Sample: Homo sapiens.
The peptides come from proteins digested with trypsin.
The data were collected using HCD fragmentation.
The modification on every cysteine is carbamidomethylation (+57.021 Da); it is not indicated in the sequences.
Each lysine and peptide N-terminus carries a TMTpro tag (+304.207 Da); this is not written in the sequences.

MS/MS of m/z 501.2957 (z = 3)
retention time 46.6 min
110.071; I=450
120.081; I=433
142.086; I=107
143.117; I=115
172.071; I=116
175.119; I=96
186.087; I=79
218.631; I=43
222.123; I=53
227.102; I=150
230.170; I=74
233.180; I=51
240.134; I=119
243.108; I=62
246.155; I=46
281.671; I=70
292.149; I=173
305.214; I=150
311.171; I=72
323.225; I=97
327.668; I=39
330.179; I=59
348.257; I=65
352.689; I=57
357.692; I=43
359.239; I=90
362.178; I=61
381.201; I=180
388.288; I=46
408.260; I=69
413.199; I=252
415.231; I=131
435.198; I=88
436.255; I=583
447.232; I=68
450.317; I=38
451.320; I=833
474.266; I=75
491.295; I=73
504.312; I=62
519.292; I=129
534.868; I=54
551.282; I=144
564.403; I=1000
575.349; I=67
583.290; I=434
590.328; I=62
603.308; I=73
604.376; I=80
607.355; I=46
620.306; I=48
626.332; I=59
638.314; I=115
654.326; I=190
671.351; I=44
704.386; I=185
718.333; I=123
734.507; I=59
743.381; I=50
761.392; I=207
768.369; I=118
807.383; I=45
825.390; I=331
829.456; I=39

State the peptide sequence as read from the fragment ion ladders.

The uncharged mass of the precursor at m/z 501.2957 (3+) is 1500.865 Da.

y ladder from the C-terminus, baseline water + proton = 19.018:
y1 451.320: +432.302 = K(+304.21)
y2 564.403: +113.083 = L/I
y4 734.507: +170.104 = a gap that fits A + V, or G + L/I (order open)
Spacing between the final y ion and MH+: 767.37 = residues left unassigned

b ions in order from the N-terminus, measured from a proton (1.007):
b1 436.255: +435.248 = M with the terminal +304.21
b2 583.290: +147.035 = M(+15.99)
b3 654.326: +71.036 = A
b4 768.369: +114.043 = N
b5 825.390: +57.021 = G
How far from the last b ion to MH+ minus water? 658.47 = residues left unassigned

Given the precursor mass, the b ion at 825.390 and the y ion at 564.403 break bonds that are 113.09 apart: L/I

It matches MM(ox)ANGILK, which is 1500.865 Da by calculation. These steps cannot tell L from I.

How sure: 99%
Fragment annotation: 172.071 (internal NG) | 186.087 (internal AN) | 243.108 (internal ANG) | 305.214 (whole tag) | 408.260 (a1) | 436.255 (b1) | 451.320 (y1) | 519.292 (b2-CH4SO) | 564.403 (y2) | 583.290 (b2) | 590.328 (b3-CH4SO) | 626.332 (a3) | 654.326 (b3) | 734.507 (y4) | 761.392 (b5-CH4SO) | 768.369 (b4) | 807.383 (b5-H2O) | 825.390 (b5)